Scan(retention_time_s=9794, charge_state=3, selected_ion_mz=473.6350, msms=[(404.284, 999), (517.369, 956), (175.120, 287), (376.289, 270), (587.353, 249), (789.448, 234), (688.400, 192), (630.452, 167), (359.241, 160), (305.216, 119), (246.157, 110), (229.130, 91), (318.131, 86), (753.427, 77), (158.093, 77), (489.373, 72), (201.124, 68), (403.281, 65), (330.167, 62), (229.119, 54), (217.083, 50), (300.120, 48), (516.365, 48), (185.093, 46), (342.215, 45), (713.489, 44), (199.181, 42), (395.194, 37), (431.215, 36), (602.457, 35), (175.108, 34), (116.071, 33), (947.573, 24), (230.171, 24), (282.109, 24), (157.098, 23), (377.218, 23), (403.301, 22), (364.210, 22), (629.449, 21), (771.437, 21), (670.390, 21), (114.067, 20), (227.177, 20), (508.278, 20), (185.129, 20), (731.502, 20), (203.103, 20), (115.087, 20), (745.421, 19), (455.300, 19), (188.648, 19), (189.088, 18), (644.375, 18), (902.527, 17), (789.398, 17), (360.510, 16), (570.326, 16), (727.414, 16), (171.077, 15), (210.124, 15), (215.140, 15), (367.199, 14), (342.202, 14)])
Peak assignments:
b1	404.28
b2	517.37
y1	175.12
a1	376.29
y5	587.35
y7	789.45
y6	688.40
b3	630.45
y3	359.24
cleaved tag	305.22
y2	246.16
y2-NH3	229.13
int(TTD)	318.13
y1-NH3	158.09
a2	489.37
int(DL-CO)	201.12
int(TDL)	330.17
int(DL)	229.12
int(TD)	217.08
int(TTD-H2O)	300.12
int(TT-H2O)	185.09
y3-NH3	342.22
b4-H2O	713.49
int(LI-CO)	199.18
int(ITTD)	431.22
a3	602.46
int(TT-CO)	175.11
b6	947.57
y7-H2O	771.44
y6-H2O	670.39
int(LI)	227.18
int(LA)	185.13
b4	731.50
int(TT)	203.10
y4-NH3	455.30
int(TD-CO)	189.09
y8	902.53
y5-NH3	570.33
int(IT)	215.14
int(DLL)	342.20
Candidates, best first:
1. (+304.21)-VLITTDLLAR (prob. 0.99)
PTMs: a TMTpro tag on the N-terminus
Chemical formula: C58[13C]7H116N14[15N]2O18
Calculated mass: 1417.8829 Da
Intensity explained: 89%
Bond coverage: 9 of 9
Residues the ladder does not order: none

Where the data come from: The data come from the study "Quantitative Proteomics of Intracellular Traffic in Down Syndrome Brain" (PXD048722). The material is from Mus musculus. Recorded for this sample: strain: Ts65Dn x B6C3F1 offspring; material: cerebral cortex synaptic fraction; extract: Triton-insoluble synaptic fraction. The peptides come from proteins digested with trypsin. The experiment used Orbitrap Fusion as its mass spectrometer.